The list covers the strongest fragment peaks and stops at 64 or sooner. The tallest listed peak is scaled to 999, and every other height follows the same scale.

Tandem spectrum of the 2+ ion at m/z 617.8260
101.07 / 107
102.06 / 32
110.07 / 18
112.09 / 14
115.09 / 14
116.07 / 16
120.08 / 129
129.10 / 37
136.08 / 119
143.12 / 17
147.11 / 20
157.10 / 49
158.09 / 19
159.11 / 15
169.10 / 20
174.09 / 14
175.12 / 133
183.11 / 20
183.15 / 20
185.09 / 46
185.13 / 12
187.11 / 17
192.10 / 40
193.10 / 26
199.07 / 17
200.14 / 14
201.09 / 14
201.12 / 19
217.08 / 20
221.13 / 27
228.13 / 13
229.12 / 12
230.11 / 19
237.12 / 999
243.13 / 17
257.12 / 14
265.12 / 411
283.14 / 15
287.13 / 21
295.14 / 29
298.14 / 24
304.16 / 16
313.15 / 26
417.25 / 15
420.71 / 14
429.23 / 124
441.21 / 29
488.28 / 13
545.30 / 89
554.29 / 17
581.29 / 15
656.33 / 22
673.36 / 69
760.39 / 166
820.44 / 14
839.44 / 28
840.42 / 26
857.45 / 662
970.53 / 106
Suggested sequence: TYLPSQGAIER
Probability correct: 99%
Elemental formula: C54H87N15O18
Precursor error: +1.7 ppm
Share of listed intensity explained: 84%
Cleavages seen: 9 of 10
Taxon: Synechococcus elongatus
Precursor neutral mass: 1233.637 Da
Annotated peaks:
101.07 / 107 <Q immonium>
102.06 / 32 <E immonium>
110.07 / 18 <?>
112.09 / 14 <R-NH3 immonium>
115.09 / 14 <?>
116.07 / 16 <?>
120.08 / 129 <?>
129.10 / 37 <?>
136.08 / 119 <Y immonium>
143.12 / 17 <?>
147.11 / 20 <?>
157.10 / 49 <internal PS-CO>
158.09 / 19 <y1-NH3+>
159.11 / 15 <?>
169.10 / 20 <?>
174.09 / 14 <?>
175.12 / 133 <y1+>
183.11 / 20 <?>
183.15 / 20 <?>
185.09 / 46 <internal PS>
185.13 / 12 <internal AI>
187.11 / 17 <?>
192.10 / 40 <?>
193.10 / 26 <?>
199.07 / 17 <?>
200.14 / 14 <?>
201.09 / 14 <?>
201.12 / 19 <?>
217.08 / 20 <?>
221.13 / 27 <?>
228.13 / 13 <?>
229.12 / 12 <?>
230.11 / 19 <?>
237.12 / 999 <a2+>
243.13 / 17 <internal IE>
257.12 / 14 <internal QGA>
265.12 / 411 <b2+>
283.14 / 15 <?>
287.13 / 21 <y2-NH3+>
295.14 / 29 <internal PSQ-H2O>
298.14 / 24 <?>
304.16 / 16 <y2+>
313.15 / 26 <internal PSQ>
417.25 / 15 <y3+>
420.71 / 14 <y8-NH3++>
429.23 / 124 <y8++>
441.21 / 29 <internal PSQGA>
488.28 / 13 <y4+>
545.30 / 89 <y5+>
554.29 / 17 <internal PSQGAI>
581.29 / 15 <?>
656.33 / 22 <y6-NH3+>
673.36 / 69 <y6+>
760.39 / 166 <y7+>
820.44 / 14 <?>
839.44 / 28 <y8-H2O+>
840.42 / 26 <y8-NH3+>
857.45 / 662 <y8+>
970.53 / 106 <y9+>

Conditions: The sample analysed here came from Synechococcus elongatus PCC 7942 = FACHB-805. Conditions of this sample: strain: PCC 7942; material: isolated thylakoid membranes; genotype: wild type; medium: BG11; treatment: growth light (40 µmol photons m-2 s-1); time: 14 days. Digestion of the proteins employed trypsin. The measurements were made on Q Exactive.